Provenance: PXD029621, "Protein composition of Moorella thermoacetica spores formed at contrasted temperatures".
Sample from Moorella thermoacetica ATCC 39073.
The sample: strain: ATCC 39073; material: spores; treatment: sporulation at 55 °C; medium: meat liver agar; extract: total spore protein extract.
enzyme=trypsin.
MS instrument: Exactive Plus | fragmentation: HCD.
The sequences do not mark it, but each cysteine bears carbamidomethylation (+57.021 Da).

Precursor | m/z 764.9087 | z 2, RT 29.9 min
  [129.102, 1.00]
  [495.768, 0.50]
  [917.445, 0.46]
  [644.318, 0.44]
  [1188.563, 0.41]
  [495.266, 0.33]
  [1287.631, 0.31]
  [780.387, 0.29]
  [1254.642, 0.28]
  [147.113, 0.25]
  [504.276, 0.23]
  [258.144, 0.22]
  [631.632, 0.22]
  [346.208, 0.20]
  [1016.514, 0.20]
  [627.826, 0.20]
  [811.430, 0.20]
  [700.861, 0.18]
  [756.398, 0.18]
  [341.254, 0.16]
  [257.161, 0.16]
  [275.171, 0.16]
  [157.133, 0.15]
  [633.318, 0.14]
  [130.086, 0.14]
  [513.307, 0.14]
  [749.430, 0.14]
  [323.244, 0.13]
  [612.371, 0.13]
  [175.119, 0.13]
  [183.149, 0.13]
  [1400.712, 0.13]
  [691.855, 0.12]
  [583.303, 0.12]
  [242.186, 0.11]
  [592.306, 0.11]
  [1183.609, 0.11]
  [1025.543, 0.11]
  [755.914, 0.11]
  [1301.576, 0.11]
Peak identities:
* 129.102 = y1-H2O
* 130.086 = y1-NH3
* 147.113 = y1
* 242.186 = b2
* 257.161 = y2-H2O
* 258.144 = y2-NH3
* 275.171 = y2
* 323.244 = b3-H2O
* 341.254 = b3
* 346.208 = y3
* 504.276 = y5
* 513.307 = b5
* 583.303 = b11-H2O++
* 592.306 = b11++
* 612.371 = b6
* 627.826 = b12++
* 633.318 = y6
* 644.318 = y12++
* 691.855 = b13++
* 700.861 = y13++
* 749.430 = b7
* 756.398 = parent-NH3++
* 780.387 = y7
* 917.445 = y8
* 1016.514 = y9
* 1025.543 = b9
* 1183.609 = b11
* 1188.563 = y11
* 1254.642 = b12
* 1287.631 = y12
* 1400.712 = y13
Plausible peptides: {"KLVGDVHFESAAQK": 0.99}
Elemental formula: C68H109N19O21; Intensity explained: 79%; Backbone bonds with an ion: 11 of 13; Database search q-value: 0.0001; Protein: Bifunctional protein FolD (folD, Q2RIB4); Protein positions: 238-251; Species: Moorella thermoacetica; Neutral mass: 1527.803 Da; Order not fixed by the main ion series: G4-D5, S10-A11